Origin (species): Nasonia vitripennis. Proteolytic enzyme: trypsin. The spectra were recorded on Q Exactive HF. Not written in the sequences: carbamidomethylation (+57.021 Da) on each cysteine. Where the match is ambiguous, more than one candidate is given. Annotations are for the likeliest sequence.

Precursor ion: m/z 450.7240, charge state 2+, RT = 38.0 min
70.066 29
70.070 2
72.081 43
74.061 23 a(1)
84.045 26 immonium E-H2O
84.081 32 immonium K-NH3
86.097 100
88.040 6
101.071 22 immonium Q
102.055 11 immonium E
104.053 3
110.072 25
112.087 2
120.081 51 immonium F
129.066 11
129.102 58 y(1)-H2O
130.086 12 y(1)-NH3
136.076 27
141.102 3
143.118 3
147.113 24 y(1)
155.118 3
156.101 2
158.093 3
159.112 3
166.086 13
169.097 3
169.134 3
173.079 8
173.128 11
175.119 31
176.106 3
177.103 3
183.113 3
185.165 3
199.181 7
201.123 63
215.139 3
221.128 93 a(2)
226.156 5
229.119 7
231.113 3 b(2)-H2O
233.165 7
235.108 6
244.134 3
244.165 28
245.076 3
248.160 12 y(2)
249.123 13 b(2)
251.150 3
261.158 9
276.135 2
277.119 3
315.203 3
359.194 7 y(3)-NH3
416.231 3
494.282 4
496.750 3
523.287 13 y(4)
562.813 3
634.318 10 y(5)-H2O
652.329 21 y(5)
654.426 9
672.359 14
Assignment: TFEFQTK
Conf.: fairly confident, 90%
Could also be: none
Modified residues: none
Calculated mass: 899.4389 Da
Precursor error: -6.0 ppm
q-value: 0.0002
Protein's organism: Nasonia vitripennis
Observed mass: 899.433 Da
Stretches of unproven order: T1-F2, F4-Q5